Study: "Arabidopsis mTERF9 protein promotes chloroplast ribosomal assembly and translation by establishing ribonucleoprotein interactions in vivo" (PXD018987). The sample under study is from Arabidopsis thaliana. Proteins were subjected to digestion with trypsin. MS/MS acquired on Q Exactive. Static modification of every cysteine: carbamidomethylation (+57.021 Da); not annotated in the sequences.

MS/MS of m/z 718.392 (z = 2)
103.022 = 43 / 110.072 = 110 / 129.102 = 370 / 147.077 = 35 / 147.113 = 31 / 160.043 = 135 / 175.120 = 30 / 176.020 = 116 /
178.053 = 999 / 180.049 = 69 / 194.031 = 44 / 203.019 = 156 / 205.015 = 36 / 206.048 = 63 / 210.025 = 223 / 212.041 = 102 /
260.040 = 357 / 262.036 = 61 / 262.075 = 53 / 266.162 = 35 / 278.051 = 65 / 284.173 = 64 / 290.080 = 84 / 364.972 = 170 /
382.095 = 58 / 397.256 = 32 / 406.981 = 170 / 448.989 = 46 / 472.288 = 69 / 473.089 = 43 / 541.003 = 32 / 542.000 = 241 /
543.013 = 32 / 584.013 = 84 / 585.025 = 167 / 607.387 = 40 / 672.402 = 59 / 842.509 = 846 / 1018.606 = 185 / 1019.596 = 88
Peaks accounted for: 147.113 y1 +K | 284.173 y2 +H | 397.256 y3 +L | 607.387 y5 +PI | 1018.606 y9 | 290.080 b2 +EC | 129.102 y1-18 | 266.162 y2-18 | 110.072 imm H
Candidates, best first: {"ECKPNSLPILHK": "90%"}
Modifications: only the fixed ones
Molecular formula: C63H106N18O18S
Observed mass: 1434.769 Da
Order not fixed by the main ion series: E1-C2, P4-L7, P8-I9